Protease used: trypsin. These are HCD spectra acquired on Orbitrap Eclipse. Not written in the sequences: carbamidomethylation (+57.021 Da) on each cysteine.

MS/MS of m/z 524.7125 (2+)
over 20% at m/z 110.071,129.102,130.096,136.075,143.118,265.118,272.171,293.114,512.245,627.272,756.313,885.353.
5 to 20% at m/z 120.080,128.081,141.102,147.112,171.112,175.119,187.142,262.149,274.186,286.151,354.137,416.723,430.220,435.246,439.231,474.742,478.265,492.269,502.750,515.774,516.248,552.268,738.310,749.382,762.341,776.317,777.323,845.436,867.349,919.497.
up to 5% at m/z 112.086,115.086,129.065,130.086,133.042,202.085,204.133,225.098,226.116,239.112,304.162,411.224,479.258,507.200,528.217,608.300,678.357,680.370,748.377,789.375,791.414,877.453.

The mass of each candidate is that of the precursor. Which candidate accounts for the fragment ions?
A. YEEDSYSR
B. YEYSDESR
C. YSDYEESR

YEEDSYSR, listed as A. Number of matched b and y ions: 7 for A, 5 for B and 3 for C.

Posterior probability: 99%
Identified fragments: immonium Y 136.075, y6 756.313, a2 265.118, y7 885.353, b2 293.114, y4 512.245, y5 627.272, y1 175.119, y7-H2O 867.349, y6-H2O 738.310, y2 262.149, immonium R-NH3 112.086